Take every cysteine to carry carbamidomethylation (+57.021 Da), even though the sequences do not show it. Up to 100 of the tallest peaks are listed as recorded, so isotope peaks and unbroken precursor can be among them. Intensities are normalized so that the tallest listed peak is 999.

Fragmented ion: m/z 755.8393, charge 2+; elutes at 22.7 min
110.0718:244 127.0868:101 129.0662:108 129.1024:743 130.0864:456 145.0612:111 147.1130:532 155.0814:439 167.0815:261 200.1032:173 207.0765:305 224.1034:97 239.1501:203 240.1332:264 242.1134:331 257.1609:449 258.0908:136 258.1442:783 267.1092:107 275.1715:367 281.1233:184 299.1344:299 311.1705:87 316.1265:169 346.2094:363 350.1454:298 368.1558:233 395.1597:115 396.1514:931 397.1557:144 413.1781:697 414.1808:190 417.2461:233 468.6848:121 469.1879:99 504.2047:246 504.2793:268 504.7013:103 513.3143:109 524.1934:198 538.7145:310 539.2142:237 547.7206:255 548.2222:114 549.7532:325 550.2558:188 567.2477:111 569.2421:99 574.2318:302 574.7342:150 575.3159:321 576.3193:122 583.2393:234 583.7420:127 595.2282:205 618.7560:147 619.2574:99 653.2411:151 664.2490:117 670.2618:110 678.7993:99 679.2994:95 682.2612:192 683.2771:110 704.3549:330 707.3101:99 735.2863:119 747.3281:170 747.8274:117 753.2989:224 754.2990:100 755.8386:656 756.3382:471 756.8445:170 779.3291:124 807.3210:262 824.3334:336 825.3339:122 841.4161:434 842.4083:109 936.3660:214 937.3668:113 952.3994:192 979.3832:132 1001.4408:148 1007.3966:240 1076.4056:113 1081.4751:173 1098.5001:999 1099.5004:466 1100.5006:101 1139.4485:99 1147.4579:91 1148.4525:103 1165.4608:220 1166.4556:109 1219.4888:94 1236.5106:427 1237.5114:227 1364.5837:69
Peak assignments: 147.1130 -> y1 +K, 275.1715 -> y2 +Q, 346.2094 -> y3 +A, 417.2461 -> y4 +A, 504.2793 -> y5 +S, 575.3159 -> y6 +A, 704.3549 -> y7 +E, 841.4161 -> y8 +H, 1001.4408 -> y9 +C, 1098.5001 -> y10 +P, 549.7532 -> y10^2, 678.7993 -> y13^2 +SGN, 707.3101 -> y14^2 +G, 155.0814 -> b2 +PG, 242.1134 -> b3 +S, 299.1344 -> b4 +G, 413.1781 -> b5 +N, 670.2618 -> b7 +PC, 807.3210 -> b8 +H, 936.3660 -> b9 +E, 468.6848 -> b9^2, 1007.3966 -> b10 +A, 504.2047 -> b10^2, 547.7206 -> b11^2 +S, 1165.4608 -> b12 +A, 583.2393 -> b12^2, 1236.5106 -> b13 +A, 618.7560 -> b13^2, 129.1024 -> y1-H2O, 130.0864 -> y1-NH3, 257.1609 -> y2-H2O, 258.1442 -> y2-NH3, 1081.4751 -> y10-NH3, 224.1034 -> b3-H2O, 281.1233 -> b4-H2O, 396.1514 -> b5-NH3, 653.2411 -> b7-NH3, 538.7145 -> b11-H2O^2, 1147.4579 -> b12-H2O, 1148.4525 -> b12-NH3, 574.2318 -> b12-H2O^2, 1219.4888 -> b13-NH3, 127.0868 -> a2, 779.3291 -> a8, 747.3281 -> p-NH3^2, 755.8386 -> p^2, 145.0612 -> internal GS, 200.1032 -> internal AQ, 258.0908 -> internal PC, 267.1092 -> internal HE, 316.1265 -> internal GSGN, 524.1934 -> internal PCHE, 595.2282 -> internal PCHEA, 682.2612 -> internal PCHEAS, 110.0718 -> H immonium, 397.1557 -> b5-NH3 M+1, 414.1808 -> b5 M+1, 469.1879 -> b9^2 M+1, 539.2142 -> b11-H2O^2 M+1, 548.2222 -> b11^2 M+1, 550.2558 -> y10^2 M+1, 574.7342 -> b12-H2O^2 M+1, 576.3193 -> y6 M+1, 583.7420 -> b12^2 M+1, 619.2574 -> b13^2 M+1, 679.2994 -> y13^2 M+1, 747.8274 -> p-NH3^2 M+1, 756.3382 -> p^2 M+1, 756.8445 -> p^2 M+2, 937.3668 -> b9 M+1, 1099.5004 -> y10 M+1, 1100.5006 -> y10 M+2, 1166.4556 -> b12 M+1, 1237.5114 -> b13 M+1
Top candidate: PGSGNPCHEASAAQK (99%)
Chemical formula: C60H95N21O23S
Theoretical neutral mass: 1509.6630 Da
Bond coverage: 14 of 14
Protein match: Dermcidin (DCD, P81605)
Position in protein: 28-42
Species: Homo sapiens
Precursor neutral mass: 1509.664 Da
Peptide ends: one end was not made by the enzyme
Residues whose order the peaks leave open: none

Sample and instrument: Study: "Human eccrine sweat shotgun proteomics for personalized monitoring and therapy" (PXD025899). Biological source: Homo sapiens. Conditions of this sample: run type: pooled QC. The enzyme used for digestion was trypsin. Instrument: Q Exactive Plus, HCD.